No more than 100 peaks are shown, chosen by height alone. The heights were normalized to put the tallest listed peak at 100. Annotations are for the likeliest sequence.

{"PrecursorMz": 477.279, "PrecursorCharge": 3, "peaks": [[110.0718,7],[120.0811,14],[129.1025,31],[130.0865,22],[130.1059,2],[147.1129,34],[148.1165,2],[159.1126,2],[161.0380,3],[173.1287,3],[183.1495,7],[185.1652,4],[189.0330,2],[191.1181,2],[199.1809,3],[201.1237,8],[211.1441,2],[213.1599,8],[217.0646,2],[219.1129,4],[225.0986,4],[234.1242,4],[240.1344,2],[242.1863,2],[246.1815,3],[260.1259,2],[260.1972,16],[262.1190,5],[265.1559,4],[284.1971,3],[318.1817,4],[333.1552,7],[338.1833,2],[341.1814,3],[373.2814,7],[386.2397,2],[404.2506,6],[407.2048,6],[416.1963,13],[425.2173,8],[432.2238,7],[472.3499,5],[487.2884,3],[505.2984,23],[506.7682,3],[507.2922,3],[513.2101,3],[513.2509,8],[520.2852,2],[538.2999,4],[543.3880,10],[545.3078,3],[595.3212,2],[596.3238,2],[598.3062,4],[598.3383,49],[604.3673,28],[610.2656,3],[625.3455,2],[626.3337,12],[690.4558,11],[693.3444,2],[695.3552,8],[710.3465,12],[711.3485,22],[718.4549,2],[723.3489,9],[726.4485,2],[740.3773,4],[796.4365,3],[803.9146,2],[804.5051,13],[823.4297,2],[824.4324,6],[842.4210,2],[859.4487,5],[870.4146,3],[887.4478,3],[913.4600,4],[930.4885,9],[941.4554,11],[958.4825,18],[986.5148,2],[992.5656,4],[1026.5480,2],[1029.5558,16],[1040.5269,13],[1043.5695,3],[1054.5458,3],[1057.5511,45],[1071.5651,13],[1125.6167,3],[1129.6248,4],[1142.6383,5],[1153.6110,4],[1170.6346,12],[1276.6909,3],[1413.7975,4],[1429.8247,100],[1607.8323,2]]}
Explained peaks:
| m/z | ion |
|---|---|
| 120.08 | immonium F |
| 129.10 | y1-H2O+ |
| 130.09 | y1-NH3+ |
| 130.11 | y1-H2O+ M+1 |
| 147.11 | y1+ |
| 148.12 | y1+ M+1 |
| 242.19 | y2-H2O+ |
| 260.20 | y2+ |
| 284.20 | internal LAV |
| 318.18 | internal AVF |
| 416.20 | b4+ |
| 513.25 | b5+ |
| 598.34 | a6+ |
| 626.33 | b6+ |
| 796.44 | b8+ |
| 804.51 | y7+ |
| 1043.57 | a10+ |
| 1054.55 | b10-NH3+ |
| 1071.57 | b10+ |
| 1142.64 | a11+ |
| 1153.61 | b11-NH3+ |
| 1170.63 | b11+ |
| 1429.82 | precursor+ |
Sequence: MNVAPLAVFQVLK
Confidence in the match: 85%
Other contenders: IYM[Oxidation]RSYKVLLK 5%
Modifications: none
Elemental formula: C67H112N16O16S
Bond coverage: 7 of 12
Protein match: Mitotic spindle organizing protein 2B (MZT2B, A0A8V0ZPM5)
Position in protein: 54-66
Species: Gallus gallus
Measured neutral mass: 1428.815 Da
Residues whose order the peaks leave open: M1-A4, A7-V8, F9-Q10

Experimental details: Sample source (organism): Gallus gallus. Cleaved with trypsin. The data come from LTQ Orbitrap Velos.